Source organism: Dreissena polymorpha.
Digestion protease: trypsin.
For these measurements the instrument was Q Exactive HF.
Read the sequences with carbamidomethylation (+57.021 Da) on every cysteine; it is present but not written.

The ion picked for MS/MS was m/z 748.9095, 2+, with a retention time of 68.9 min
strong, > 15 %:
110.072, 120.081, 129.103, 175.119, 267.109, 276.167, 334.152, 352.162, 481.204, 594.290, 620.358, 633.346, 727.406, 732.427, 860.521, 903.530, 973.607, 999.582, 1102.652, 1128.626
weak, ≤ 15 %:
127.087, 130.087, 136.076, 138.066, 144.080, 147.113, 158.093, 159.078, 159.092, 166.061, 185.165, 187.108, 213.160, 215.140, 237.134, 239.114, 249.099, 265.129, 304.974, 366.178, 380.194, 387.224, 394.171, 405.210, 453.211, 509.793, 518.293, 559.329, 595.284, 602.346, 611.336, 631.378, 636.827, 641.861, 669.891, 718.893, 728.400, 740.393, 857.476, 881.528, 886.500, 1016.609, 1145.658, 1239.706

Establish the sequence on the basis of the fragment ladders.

Precursor m/z = 748.9095, charge = 2+, neutral mass = 1495.804 Da.

Start at 19.018 (water plus a proton) and follow the y series from the C-terminus:
y1 175.119: +156.101 = R
y2 276.167: +101.048 = T
y3 405.210: +129.043 = E
y4 518.293: +113.083 = L/I
y5 631.378: +113.085 = L/I
y6 732.427: +101.049 = T
y7 903.530: +171.103 = K(+43.01)
y8 1016.609: +113.079 = L/I
y9 1145.658: +129.049 = E
Beyond the last y ion, up to the whole peptide (MH+): 351.15 = a gap, left open

Stepping through the b ions from the N-terminus, beginning from a proton (1.007):
b 352.162: +351.155 = a gap, left open
b 481.204: +129.042 = E
b 594.290: +113.086 = L/I

Together the steps give <gap 351.155>ELK[Carbamyl]TLLETR, with each open stretch written as its mass. Leu and Ile weigh the same, so both are written L.

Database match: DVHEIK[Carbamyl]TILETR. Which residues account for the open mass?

351.155 = DVH (calculated 351.154)
Calculated mass 1495.799 Da; observed 1495.804 Da.

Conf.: 90%
Interpreted peaks:
- 175.119: y1
- 276.167: y2
- 405.210: y3
- 518.293: y4
- 631.378: y5
- 732.427: y6
- 903.530: y7
- 1016.609: y8
- 1145.658: y9
- 641.861: y10^2
- 352.162: b3
- 481.204: b4
- 594.290: b5
- 158.093: y1-17
- 886.500: y7-17
- 999.582: y8-17
- 1128.626: y9-17
- 633.346: y10-17^2
- 334.152: b3-18
- 187.108: a2
- 453.211: a4
- 740.393: precursor-17^2
- 215.140: internal TI
- 237.134: internal VH
- 239.114: internal HE-28
- 249.099: internal HE-18
- 267.109: internal HE
- 366.178: internal VHE
- 380.194: internal HEI
- 110.072: imm H